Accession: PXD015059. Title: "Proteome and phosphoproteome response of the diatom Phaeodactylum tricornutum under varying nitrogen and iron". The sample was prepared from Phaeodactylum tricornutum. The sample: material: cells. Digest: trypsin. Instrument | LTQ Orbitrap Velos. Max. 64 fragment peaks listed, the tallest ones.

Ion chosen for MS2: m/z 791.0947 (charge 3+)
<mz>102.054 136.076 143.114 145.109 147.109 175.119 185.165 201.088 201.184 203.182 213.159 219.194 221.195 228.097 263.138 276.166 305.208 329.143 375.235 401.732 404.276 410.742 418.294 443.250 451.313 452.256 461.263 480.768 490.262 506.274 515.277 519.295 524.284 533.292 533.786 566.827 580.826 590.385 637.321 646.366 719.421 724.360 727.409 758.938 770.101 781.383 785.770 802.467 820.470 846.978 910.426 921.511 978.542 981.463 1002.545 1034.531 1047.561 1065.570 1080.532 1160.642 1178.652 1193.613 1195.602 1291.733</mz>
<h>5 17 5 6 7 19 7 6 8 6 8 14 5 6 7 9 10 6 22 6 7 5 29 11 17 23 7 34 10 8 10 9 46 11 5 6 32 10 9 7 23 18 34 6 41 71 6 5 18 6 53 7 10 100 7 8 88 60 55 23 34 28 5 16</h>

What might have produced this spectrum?
* [+304.2054]-LTAQ[+0.9840]TTGSILVAEGSFDVTR 0.99

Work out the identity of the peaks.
[(102.054, "E immonium"), (175.119, "y1"), (185.165, "internal-LV-CO"), (201.088, "internal-AQ[+0.9840]"), (213.159, "internal-LV"), (276.166, "y2"), (375.235, "y3"), (418.294, "b1"), (490.262, "y4"), (590.385, "b3"), (637.321, "y5"), (719.421, "b4"), (724.360, "y6"), (781.383, "y7"), (802.467, "b5-H2O"), (820.470, "b5"), (910.426, "y8"), (921.511, "b6"), (978.542, "b7"), (981.463, "y9"), (1047.561, "b8-H2O"), (1065.570, "b8"), (1080.532, "y10"), (1160.642, "b9-H2O"), (1178.652, "b9"), (1193.613, "y11"), (1291.733, "b10")]